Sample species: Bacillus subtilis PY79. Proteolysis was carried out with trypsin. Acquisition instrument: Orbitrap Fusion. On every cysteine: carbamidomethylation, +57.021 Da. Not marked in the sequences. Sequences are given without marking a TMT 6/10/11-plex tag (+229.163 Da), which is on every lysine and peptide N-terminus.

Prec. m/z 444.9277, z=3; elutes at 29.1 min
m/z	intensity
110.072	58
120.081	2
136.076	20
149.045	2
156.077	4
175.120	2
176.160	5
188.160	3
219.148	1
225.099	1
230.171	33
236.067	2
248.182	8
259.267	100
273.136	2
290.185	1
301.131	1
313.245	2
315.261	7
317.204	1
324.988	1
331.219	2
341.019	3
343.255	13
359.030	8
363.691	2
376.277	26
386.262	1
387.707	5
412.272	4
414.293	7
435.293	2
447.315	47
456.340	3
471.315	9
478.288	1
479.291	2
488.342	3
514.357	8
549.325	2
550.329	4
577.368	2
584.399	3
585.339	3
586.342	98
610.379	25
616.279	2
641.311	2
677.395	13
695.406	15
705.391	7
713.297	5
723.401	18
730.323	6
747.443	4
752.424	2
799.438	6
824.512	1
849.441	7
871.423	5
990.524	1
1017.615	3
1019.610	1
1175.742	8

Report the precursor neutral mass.
Using (m/z − 1.00728) × 3, the mass is 1331.761 Da.

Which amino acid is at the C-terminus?
K, that is, lysine.

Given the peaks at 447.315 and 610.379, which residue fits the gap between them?
They sit 163.064 apart, and that matches tyrosine (Y) (residue mass 163.063).

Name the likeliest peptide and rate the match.
LAGN[Deamidated]HYAK, 99%

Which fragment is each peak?
376.28 -> y1, 447.32 -> y2, 610.38 -> y3, 747.44 -> y4, 990.52 -> y7, 343.26 -> b1, 414.29 -> b2, 471.32 -> b3, 586.34 -> b4, 723.40 -> b5, 705.39 -> b5-H2O, 315.26 -> a1, 695.41 -> a5, 273.14 -> internal-HY-CO, 301.13 -> internal-HY, 110.07 -> H immonium, 136.08 -> Y immonium, 230.17 -> intact tag